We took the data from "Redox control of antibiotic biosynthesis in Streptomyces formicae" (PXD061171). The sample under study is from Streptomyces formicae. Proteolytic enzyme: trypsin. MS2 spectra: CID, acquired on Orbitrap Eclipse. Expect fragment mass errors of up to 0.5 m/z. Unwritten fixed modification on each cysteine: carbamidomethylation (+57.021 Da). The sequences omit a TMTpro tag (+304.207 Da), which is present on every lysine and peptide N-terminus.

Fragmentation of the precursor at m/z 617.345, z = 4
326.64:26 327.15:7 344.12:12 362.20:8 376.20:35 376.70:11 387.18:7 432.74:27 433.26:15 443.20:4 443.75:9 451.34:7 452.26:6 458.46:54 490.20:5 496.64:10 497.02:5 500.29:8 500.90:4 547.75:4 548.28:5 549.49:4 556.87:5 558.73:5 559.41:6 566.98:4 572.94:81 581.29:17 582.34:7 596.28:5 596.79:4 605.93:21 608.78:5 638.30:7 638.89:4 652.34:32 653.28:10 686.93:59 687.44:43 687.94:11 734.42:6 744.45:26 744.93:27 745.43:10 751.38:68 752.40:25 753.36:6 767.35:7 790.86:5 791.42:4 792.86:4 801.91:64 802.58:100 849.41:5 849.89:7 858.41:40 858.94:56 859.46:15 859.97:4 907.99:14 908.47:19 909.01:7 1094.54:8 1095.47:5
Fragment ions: y1 = 451.34, y5(2+) = 443.75, y6(2+) = 500.29, y7(2+) = 556.87, y8(2+) = 638.30, y9(2+) = 686.93, y9(3+) = 458.46, y10(2+) = 744.45, y10(3+) = 496.64, y11(2+) = 801.91, y12(2+) = 858.94, y12(3+) = 572.94, y13(2+) = 908.47, y13(3+) = 605.93, b2 = 581.29, b3 = 652.34, b3(2+) = 326.64, b4 = 751.38, b4(2+) = 376.20, b5(2+) = 432.74, b7 = 1094.54, b8(2+) = 596.28, b11(2+) = 790.86, y1-H2O = 433.26, b2+i = 582.34, b3+i = 653.28, b4+i = 752.40, b7+i = 1095.47
Sequences that fit:
1) M(+15.99)EAVLDDPYILIHQGK: very high
Modifications: oxidation on M1
Elemental formula: C99[13C]14H182N22[15N]4O32S
Calculated monoisotopic mass: 2465.3485 Da
Backbone bonds with an ion: 11 of 15
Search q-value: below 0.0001
Stretches of unproven order: M1-E2, I12-G15